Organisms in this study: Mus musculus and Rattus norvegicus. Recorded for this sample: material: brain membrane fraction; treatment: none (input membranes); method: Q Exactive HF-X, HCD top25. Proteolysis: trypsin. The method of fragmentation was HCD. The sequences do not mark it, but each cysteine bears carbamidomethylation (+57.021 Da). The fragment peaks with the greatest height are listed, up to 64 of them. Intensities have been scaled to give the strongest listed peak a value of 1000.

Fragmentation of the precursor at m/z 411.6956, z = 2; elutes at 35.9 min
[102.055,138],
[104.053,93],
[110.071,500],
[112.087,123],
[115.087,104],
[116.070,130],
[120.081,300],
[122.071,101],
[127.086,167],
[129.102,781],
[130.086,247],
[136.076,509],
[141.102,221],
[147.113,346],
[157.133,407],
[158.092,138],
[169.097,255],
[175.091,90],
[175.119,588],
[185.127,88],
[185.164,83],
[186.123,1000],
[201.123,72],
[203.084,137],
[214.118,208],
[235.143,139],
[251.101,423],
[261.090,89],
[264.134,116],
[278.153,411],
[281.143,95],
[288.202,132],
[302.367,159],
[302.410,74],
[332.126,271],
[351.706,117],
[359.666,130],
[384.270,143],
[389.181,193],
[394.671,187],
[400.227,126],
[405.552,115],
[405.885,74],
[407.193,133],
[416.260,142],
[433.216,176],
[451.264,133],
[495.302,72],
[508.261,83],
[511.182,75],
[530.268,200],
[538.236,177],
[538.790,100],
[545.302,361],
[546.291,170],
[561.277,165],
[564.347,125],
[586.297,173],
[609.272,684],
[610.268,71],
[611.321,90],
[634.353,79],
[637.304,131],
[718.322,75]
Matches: {"NVAMEMK": "confident"}
Formula: C33H59N9O11S2
Mass error: -1.1 ppm
Backbone bonds with an ion: 5 of 6
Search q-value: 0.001
Explained peaks: 102.055 -> imm(E), 104.053 -> imm(M), 129.102 -> y1-18, 130.086 -> y1-17, 147.113 -> y1, 186.123 -> a2, 214.118 -> b2, 278.153 -> y2, 332.126 -> int(AME), 389.181 -> y3-18, 407.193 -> y3, 538.236 -> y4, 609.272 -> y5, 610.268 -> y5 13C